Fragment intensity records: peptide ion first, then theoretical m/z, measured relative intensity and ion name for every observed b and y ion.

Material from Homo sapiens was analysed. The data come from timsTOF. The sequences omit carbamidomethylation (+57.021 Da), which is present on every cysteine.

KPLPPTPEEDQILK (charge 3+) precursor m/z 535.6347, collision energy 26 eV
226.155 38 b2
317.700 58 b6++
339.239 55 b3
436.292 48 b4
486.256 65 y8++
501.340 24 y4
533.345 18 b5
585.306 37 y10++
616.366 12 y5
616.812 48 b11++
633.832 12 y11++
634.392 100 b6
729.896 32 b13++
731.445 44 b7
745.409 41 y6
860.488 25 b8
874.452 23 y7
971.504 44 y8
989.530 26 b9
1169.605 21 y10

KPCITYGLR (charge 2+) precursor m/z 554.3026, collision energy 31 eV
288.203 46 y2
345.224 42 y3
499.270 27 b4
508.288 35 y4
600.317 17 b5
609.336 100 y5
722.420 61 y6
820.402 48 b7
882.450 90 y7
933.486 21 b8
979.503 77 y8

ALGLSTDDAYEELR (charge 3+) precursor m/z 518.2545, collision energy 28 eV
355.179 30 y5++
543.314 13 b6
546.288 59 y4
709.352 100 y5
780.389 13 y6
844.405 44 b9
895.416 11 y7
1007.468 25 b10

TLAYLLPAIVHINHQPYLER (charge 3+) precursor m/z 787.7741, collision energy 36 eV
215.139 10 b2
286.176 6 b3
449.239 21 b4
562.324 37 b5
585.307 10 y9++
653.836 13 y10++
675.408 16 b6
677.362 19 y5
703.370 13 y11++
759.912 11 y12++
772.460 10 b7
795.431 12 y13++
805.420 10 y6
843.957 100 y14++
891.507 9 b16++
900.499 42 y15++
942.479 3 y7
956.582 9 b9
957.041 45 y16++
1038.573 34 y17++
1056.522 9 y8
1074.092 43 y18++
1169.606 6 y9
1306.665 8 y10
1405.734 10 y11
1686.907 7 y14

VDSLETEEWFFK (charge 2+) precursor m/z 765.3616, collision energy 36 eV
215.103 9 b2
294.181 13 y2
302.135 45 b3
415.219 20 b4
441.250 10 y3
544.261 42 b5
627.329 39 y4
645.309 18 b6
756.372 36 y5
774.352 11 b7
885.414 27 y6
903.394 17 b8
986.462 100 y7
1089.474 6 b9
1115.504 50 y8
1228.589 8 y9
1236.542 18 b10
1315.620 13 y10
1383.610 4 b11
1430.647 4 y11

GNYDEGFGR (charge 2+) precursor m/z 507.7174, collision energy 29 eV
232.140 20 y2
335.135 12 b3
379.209 22 y3
436.230 38 y4
450.162 7 b4
565.273 72 y5
579.205 8 b5
680.300 100 y6
843.363 47 y7

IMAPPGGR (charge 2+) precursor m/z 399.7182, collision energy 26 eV
232.140 16 y2
245.132 23 b2
289.162 33 y3
386.215 15 y4
413.222 14 b4
483.267 12 y5
554.305 100 y6
624.317 20 b7
685.345 93 y7

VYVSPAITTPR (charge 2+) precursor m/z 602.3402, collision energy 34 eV
263.139 37 b2
362.207 26 b3
449.239 61 b4
474.267 100 y4
587.351 56 y5
617.329 49 b6
658.388 44 y6
755.441 86 y7
842.473 88 y8
941.541 65 y9
1104.605 34 y10

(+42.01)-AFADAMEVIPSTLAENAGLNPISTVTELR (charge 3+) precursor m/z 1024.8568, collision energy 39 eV
288.203 75 y2
447.187 57 b4
518.225 57 b5
518.293 73 y4
565.314 70 y10++
617.362 28 y5
649.265 26 b6
650.367 62 y12++
685.886 48 y13++
718.409 38 y6
778.308 100 b7
805.441 45 y7
877.376 43 b8
990.460 73 b9
1015.578 39 y9
1042.055 79 y20++
1098.597 79 y21++
1129.621 45 y10
1148.131 59 y22++
1212.653 52 y23++
1299.727 26 y12
1370.764 64 y13
1406.724 20 y27++

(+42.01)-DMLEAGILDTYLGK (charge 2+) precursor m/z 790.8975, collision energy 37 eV
289.085 48 b2
402.169 51 b3
480.282 33 y4
531.212 56 b4
581.329 34 y5
602.249 44 b5
659.271 51 b6
696.356 47 y6
772.355 39 b7
809.440 49 y7
922.524 37 y8
979.546 56 y9
1050.583 40 y10
1101.513 37 b10
1179.626 100 y11
1292.710 15 y12